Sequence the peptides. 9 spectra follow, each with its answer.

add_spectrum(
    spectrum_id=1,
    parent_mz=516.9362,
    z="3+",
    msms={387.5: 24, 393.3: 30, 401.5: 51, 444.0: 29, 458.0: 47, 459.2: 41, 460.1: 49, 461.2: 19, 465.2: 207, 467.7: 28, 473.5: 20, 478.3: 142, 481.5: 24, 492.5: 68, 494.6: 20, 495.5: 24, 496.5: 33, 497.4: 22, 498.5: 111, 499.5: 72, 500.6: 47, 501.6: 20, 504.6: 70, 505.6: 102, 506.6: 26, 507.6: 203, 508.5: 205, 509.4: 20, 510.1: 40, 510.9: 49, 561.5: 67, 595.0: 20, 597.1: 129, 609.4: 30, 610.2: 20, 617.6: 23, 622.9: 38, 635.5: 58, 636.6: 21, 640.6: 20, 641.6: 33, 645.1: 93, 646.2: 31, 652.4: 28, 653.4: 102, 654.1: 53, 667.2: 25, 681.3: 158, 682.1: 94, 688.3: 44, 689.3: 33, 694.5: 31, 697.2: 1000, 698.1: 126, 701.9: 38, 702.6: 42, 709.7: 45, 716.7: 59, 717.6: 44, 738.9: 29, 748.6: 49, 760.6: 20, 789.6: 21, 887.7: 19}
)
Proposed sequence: GVSLAHHVLMNQDK [99%]
Modifications: none; Chemical formula: C66H109N21O20S; Stretches of unproven order: G1-V2, A5-H7, L9-K14
Annotation:
| m/z | ion |
|---|---|
| 697.2 | y12^2 |
| 465.2 | y12^3 |
| 597.1 | y10^2 |
| 653.4 | y11^2 |
| 748.6 | y6 |
| 702.6 | b7 |

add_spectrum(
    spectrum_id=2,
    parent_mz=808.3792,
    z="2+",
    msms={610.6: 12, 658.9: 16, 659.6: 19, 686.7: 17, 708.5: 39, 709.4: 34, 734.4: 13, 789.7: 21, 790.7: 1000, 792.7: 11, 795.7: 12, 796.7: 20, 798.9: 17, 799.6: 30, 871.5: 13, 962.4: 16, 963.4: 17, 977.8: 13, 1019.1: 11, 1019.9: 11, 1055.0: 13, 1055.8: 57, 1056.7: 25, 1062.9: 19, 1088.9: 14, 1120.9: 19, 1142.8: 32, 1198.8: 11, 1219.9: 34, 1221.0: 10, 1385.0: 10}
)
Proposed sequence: DETGASPSPWAVWGR [90%]
Modifications: none; Chemical formula: C72H102N20O23; Stretches of unproven order: D1-A5, P7-R15
Annotation:
| m/z | ion |
|---|---|
| 1055.8 | y9 |
| 1142.8 | y10 |
| 799.6 | prec-18^2 |
| 1056.7 | y9 isotope |

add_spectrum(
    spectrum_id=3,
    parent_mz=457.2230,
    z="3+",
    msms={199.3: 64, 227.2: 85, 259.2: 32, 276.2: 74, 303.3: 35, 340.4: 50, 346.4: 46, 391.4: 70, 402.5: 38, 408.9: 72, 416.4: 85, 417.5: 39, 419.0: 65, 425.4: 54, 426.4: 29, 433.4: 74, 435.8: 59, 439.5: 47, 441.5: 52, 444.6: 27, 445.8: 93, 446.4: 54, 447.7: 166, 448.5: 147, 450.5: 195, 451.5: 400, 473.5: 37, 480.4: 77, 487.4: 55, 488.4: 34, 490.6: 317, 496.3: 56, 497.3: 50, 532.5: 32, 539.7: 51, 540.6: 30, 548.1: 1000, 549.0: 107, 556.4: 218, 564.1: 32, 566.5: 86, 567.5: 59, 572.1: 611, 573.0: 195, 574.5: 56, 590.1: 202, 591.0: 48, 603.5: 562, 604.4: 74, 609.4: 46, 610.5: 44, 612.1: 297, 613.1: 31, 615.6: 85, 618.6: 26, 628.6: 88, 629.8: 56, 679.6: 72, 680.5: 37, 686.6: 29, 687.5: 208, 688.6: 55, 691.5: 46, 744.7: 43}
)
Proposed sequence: FQDYHIDYLR [99%]
Modifications: none; Chemical formula: C64H88N16O18; Stretches of unproven order: Y4-H5, D7-R10
Annotation:
| m/z | ion |
|---|---|
| 548.1 | y8^2 |
| 490.6 | y7^2 |
| 612.1 | y9^2 |
| 566.5 | y4 |
| 276.2 | b2 |
| 679.6 | y5 |
| 391.4 | b3 |
| 691.5 | b5 |
| 680.5 | y5 isotope |

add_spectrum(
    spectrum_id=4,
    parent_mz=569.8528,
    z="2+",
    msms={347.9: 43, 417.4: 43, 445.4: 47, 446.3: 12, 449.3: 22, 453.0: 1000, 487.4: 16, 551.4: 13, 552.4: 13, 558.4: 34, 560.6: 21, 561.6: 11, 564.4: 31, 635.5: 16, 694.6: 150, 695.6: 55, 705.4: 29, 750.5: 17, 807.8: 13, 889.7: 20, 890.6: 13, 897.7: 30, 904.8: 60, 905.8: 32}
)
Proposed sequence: SFPLPPLIVR [90%]
Modifications: none; Chemical formula: C56H91N13O12; Stretches of unproven order: S1-F2, P3-L4, P5-R10
Annotation:
| m/z | ion |
|---|---|
| 453.0 | y8^2 |
| 694.6 | y6 |
| 904.8 | y8 |
| 695.6 | y6 isotope |
| 445.4 | b4 |
| 347.9 | y6^2 |
| 417.4 | a4 |
| 905.8 | y8 isotope |
| 446.3 | b4 isotope |

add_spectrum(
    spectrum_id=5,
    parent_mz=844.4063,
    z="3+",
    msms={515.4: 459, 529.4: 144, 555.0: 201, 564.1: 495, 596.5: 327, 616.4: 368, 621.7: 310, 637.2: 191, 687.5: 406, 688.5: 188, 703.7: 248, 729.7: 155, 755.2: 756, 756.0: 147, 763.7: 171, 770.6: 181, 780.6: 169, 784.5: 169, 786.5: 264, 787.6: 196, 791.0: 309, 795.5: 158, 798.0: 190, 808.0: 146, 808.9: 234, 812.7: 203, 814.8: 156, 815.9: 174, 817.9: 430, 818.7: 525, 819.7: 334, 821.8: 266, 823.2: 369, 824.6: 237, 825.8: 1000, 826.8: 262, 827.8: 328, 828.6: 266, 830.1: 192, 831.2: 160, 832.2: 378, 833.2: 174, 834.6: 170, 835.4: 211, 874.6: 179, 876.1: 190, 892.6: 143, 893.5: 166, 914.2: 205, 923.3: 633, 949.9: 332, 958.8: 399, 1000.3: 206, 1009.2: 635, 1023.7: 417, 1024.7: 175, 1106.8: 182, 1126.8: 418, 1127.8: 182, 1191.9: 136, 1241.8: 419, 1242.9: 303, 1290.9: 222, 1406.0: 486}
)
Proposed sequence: LQEVHEESAPAVDPDQVATPNER [90%]
Modifications: none; Chemical formula: C106H167N31O41; Stretches of unproven order: L1-A9, P10-A11, P14-Q16, P20-R23
Annotation:
| m/z | ion |
|---|---|
| 755.2 | y14^2 |
| 1009.2 | b19^2 |
| 923.3 | b17^2 |
| 564.1 | y10^2 |
| 1406.0 | b13 |
| 515.4 | y4 |
| 1241.8 | y11 |
| 1126.8 | y10 |
| 1023.7 | b9 |
| 687.5 | y6 |
| 958.8 | b18^2 |
| 616.4 | y5 |
| 596.5 | b11^2 |
| 621.7 | y11^2 |
| 1242.9 | y11 isotope |
| 786.5 | y7 |
| 703.7 | b13^2 |
| 1290.9 | b12 |
| 1000.3 | b19-18^2 |
| 914.2 | b17-18^2 |
| 637.2 | b12-18^2 |
| 688.5 | y6 isotope |
| 1127.8 | y10 isotope |
| 1024.7 | b9 isotope |
| 1191.9 | b11 |

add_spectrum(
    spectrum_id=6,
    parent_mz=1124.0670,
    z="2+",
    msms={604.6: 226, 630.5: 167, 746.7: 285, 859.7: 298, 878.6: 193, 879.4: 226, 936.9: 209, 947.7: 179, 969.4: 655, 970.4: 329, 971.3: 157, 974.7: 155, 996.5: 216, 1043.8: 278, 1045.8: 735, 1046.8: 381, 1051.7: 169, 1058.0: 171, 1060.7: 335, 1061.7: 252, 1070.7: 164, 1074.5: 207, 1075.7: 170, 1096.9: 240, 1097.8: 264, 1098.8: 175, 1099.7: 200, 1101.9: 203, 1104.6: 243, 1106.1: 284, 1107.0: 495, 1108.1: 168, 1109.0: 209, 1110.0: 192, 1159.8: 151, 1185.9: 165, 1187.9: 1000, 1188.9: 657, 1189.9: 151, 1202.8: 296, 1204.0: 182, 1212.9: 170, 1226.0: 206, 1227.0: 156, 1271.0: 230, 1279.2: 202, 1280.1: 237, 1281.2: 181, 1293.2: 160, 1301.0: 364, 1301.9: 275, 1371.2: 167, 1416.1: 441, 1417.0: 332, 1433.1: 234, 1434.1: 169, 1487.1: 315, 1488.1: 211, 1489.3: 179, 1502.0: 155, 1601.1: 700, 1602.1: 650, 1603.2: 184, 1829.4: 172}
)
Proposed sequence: GQAYNINADIAAGEIAASLGAEK [90%]
Modifications: none; Chemical formula: C96H155N27O35; Stretches of unproven order: G1-A3, Y4-I6, G13-E14, S18-K23
Annotation:
| m/z | ion |
|---|---|
| 1187.9 | y13 |
| 1045.8 | y11 |
| 1601.1 | y17 |
| 1188.9 | y13 isotope |
| 1602.1 | y17 isotope |
| 1416.1 | y15 |
| 1046.8 | y11 isotope |
| 1301.0 | y14 |
| 1060.7 | b10 |
| 1417.0 | y15 isotope |
| 1487.1 | y16 |
| 859.7 | y9 |
| 1202.8 | b12 |
| 746.7 | y8 |
| 1043.8 | b10-17 |
| 1301.9 | y14 isotope |
| 1061.7 | b10 isotope |
| 604.6 | y6 |
| 996.5 | y20^2 |
| 1488.1 | y16 isotope |
| 947.7 | b9 |
| 630.5 | b6-17 |
| 1185.9 | b12-17 |
| 1502.0 | b15 |

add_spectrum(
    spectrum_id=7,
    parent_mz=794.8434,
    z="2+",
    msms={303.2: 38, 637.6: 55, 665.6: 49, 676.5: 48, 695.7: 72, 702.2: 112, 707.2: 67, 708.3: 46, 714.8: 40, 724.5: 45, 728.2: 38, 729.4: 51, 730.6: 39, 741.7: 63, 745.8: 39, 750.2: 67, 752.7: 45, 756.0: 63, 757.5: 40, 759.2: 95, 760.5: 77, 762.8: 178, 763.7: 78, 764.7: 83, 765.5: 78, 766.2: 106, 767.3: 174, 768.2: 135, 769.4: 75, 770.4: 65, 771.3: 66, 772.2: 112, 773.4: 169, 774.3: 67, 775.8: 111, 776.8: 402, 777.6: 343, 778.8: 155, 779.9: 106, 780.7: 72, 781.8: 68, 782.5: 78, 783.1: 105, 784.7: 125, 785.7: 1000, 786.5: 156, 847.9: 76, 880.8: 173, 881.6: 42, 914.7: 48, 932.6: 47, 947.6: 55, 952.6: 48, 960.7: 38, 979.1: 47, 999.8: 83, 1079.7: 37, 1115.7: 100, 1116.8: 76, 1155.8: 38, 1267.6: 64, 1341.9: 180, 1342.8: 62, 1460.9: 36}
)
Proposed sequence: GEYDEDSRYPETK [98%]
Modifications: none; Chemical formula: C67H97N17O28; Stretches of unproven order: G1-E2, Y3-D6, S7-R8, P10-E11, T12-K13
Annotation:
| m/z | ion |
|---|---|
| 785.7 | prec-18^2 |
| 1341.9 | b11 |
| 880.8 | y7 |
| 702.2 | y11^2 |
| 775.8 | y6-18 |
| 1115.7 | b9 |
| 1116.8 | b9 isotope |
| 1342.8 | b11 isotope |
| 637.6 | y5 |
| 952.6 | b8 |
| 881.6 | y7 isotope |

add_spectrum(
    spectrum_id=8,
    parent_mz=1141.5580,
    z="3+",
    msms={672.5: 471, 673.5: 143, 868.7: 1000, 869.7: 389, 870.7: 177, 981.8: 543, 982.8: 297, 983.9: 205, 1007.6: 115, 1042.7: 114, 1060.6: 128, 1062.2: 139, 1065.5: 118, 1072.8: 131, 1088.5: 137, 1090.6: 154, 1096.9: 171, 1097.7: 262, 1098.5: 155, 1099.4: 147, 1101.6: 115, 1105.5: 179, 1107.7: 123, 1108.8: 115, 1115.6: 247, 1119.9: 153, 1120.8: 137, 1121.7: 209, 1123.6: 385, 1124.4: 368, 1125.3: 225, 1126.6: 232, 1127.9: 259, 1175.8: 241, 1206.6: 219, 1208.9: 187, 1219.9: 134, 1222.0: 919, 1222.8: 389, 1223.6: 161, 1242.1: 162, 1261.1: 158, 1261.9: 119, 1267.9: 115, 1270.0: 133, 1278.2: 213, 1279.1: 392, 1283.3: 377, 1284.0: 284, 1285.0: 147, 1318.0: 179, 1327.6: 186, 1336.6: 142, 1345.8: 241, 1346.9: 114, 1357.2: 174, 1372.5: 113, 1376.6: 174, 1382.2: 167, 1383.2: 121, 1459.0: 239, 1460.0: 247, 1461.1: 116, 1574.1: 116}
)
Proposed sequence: YMSAVEAMEYGLIDGVIDQENIIPVPAMPEK [90%]
Modifications: none; Chemical formula: C152H240N34O49S3; Stretches of unproven order: Y1-A7, M8-E9, Y10-L12, D14-E20, N21-I22, P24-V25, P26-K31
Annotation:
| m/z | ion |
|---|---|
| 868.7 | y8 |
| 1222.0 | b22^2 |
| 981.8 | y9 |
| 672.5 | y6 |
| 869.7 | y8 isotope |
| 982.8 | y9 isotope |
| 1460.0 | b13 isotope |
| 1345.8 | b12 |
| 1459.0 | b13 |
| 1206.6 | y22^2 |
| 1278.2 | b23^2 |
| 1208.9 | y11 |
| 1376.6 | b25^2 |
| 673.5 | y6 isotope |
| 1336.6 | y24^2 |
| 1346.9 | b12 isotope |

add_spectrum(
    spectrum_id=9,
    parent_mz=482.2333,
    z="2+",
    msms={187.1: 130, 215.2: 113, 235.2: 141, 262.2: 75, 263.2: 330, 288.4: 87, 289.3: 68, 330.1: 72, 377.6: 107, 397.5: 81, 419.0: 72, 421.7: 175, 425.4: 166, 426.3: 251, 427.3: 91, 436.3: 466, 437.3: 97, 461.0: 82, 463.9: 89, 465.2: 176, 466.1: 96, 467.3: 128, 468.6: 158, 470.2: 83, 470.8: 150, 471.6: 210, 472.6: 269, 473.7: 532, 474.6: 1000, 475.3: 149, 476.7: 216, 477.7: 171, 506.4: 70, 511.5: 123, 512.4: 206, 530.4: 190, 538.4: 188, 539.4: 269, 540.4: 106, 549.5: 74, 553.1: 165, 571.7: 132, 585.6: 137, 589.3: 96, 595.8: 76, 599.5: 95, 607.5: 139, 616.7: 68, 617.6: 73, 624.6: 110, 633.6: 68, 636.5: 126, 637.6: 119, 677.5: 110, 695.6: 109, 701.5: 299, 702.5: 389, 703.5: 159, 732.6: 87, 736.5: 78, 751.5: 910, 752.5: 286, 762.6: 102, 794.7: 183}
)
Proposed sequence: DFYIYSR [85%]
Modifications: none; Chemical formula: C46H62N10O13; Stretches of unproven order: D1-F2, S6-R7
Annotation:
| m/z | ion |
|---|---|
| 473.7 | prec-18^2 |
| 702.5 | b5 |
| 263.2 | b2 |
| 701.5 | y5 |
| 539.4 | b4 |
| 426.3 | b3 |
| 538.4 | y4 |
| 425.4 | y3 |
| 703.5 | b5 isotope |
| 235.2 | a2 |
| 540.4 | b4 isotope |
| 427.3 | b3 isotope |
| 262.2 | y2 |

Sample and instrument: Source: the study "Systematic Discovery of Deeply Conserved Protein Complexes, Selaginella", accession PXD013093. Species sampled: Selaginella moellendorffii. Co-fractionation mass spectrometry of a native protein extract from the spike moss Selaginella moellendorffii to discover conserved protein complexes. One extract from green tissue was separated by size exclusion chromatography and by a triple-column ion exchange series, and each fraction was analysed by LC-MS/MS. Digestion was done with trypsin. Instrument | Orbitrap Fusion Lumos. Expect fragment mass errors of up to 0.5 m/z.